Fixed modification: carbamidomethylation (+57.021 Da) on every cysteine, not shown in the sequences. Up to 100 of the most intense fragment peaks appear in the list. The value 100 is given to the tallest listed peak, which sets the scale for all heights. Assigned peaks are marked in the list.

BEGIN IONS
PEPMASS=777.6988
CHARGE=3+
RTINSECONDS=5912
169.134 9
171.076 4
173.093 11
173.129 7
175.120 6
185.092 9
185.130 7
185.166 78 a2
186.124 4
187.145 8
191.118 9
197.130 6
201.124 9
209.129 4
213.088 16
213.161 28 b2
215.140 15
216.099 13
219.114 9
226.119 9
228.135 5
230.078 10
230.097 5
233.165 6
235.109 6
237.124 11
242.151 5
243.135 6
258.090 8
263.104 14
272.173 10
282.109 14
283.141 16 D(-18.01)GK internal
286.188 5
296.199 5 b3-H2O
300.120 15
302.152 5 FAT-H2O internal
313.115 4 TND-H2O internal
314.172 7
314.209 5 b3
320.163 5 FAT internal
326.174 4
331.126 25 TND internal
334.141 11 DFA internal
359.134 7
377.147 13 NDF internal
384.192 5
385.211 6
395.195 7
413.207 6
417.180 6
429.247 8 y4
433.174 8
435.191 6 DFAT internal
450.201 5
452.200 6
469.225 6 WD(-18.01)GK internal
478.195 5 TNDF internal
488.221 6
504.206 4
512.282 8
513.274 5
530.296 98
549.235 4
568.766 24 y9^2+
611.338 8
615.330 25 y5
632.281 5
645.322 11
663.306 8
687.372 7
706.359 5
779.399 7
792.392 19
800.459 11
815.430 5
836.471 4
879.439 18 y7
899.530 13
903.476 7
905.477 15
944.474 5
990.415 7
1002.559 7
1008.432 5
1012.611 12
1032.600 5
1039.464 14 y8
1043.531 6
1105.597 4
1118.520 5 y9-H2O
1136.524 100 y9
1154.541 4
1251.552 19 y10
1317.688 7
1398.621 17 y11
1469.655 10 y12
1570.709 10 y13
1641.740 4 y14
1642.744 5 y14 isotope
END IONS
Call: VLTNDFATAFDPCTYWD(-18.01)GKK
Confidence: high
PTMs: dehydration on D17
Elemental formula: C107H151N25O32S
Theoretical neutral mass: 2330.0678 Da
Explained intensity: 42%
From protein: Hydrazine synthase subunit alpha (kuste2861, Q1Q0T2)
Location: 98-117
Taxon: Kuenenia stuttgartiensis
Observed mass: 2330.075 Da

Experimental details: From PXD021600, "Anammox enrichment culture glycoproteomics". The study covers Candidatus Kuenenia stuttgartensis and Candidatus Brocadia sapporoensis. The study characterises the surface-layer protein glycosylation of anammox bacteria, mainly Ca. Kuenenia stuttgartiensis, using a new untargeted glycoproteomics approach that bins glycan masses from high-resolution shotgun proteomics data. Enrichment culture biomass and a gel-isolated putative surface-layer protein of Ca. Brocadia sapporoensis were analysed. Conditions of this sample: material: enrichment culture biomass. Cleaved with trypsin. The peptide ions were fragmented by HCD; the mass spectrometer was Q Exactive.